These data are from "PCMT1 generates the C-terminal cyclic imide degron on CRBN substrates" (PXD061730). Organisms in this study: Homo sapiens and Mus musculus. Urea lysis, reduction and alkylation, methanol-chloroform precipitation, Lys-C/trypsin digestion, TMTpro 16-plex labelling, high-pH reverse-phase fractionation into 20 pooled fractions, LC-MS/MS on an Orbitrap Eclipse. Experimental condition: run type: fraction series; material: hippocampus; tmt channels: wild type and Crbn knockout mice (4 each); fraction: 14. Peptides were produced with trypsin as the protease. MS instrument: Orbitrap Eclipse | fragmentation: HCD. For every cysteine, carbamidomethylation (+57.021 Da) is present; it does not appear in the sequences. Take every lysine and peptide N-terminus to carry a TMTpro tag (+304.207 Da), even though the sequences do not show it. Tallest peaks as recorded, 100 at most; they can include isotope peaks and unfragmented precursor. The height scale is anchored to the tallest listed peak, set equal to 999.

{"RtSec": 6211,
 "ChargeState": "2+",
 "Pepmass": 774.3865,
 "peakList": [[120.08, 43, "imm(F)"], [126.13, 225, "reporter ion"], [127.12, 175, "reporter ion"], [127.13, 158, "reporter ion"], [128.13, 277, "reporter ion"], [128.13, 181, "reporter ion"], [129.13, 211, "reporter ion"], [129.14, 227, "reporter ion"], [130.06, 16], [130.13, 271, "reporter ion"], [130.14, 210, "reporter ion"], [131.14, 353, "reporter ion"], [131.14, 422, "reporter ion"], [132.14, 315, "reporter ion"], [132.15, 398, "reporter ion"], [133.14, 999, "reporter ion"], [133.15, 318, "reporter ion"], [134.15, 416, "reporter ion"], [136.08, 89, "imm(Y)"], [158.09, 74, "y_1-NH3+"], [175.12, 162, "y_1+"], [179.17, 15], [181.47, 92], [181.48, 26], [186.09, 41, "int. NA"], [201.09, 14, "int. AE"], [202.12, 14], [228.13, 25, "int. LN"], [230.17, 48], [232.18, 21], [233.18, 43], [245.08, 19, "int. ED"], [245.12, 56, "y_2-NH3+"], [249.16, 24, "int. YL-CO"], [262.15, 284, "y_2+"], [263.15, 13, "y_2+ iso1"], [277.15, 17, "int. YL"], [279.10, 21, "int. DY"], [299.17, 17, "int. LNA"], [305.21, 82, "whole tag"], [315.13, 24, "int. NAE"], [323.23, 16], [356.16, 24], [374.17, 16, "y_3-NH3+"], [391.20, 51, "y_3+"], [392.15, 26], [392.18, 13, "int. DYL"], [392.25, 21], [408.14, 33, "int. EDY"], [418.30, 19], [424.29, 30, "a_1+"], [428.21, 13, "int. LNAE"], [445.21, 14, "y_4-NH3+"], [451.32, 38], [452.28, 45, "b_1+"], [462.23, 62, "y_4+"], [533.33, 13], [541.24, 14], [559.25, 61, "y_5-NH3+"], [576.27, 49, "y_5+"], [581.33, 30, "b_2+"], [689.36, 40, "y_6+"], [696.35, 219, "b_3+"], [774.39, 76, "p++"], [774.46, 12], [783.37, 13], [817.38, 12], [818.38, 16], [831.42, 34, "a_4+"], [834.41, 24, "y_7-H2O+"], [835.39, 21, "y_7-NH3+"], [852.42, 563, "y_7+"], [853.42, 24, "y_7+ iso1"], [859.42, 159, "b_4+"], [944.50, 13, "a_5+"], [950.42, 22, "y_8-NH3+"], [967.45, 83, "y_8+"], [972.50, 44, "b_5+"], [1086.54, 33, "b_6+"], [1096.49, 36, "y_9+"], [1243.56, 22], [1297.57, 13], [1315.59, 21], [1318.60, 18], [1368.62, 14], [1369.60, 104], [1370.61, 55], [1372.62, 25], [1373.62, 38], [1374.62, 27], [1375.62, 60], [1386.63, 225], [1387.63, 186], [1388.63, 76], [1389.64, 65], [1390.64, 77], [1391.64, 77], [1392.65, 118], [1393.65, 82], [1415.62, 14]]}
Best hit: FEDYLNAESR
Estimated probability: 0.99
Precursor mass error: -0.2 ppm
Intensity explained: 81%
Bond coverage: 9 of 9
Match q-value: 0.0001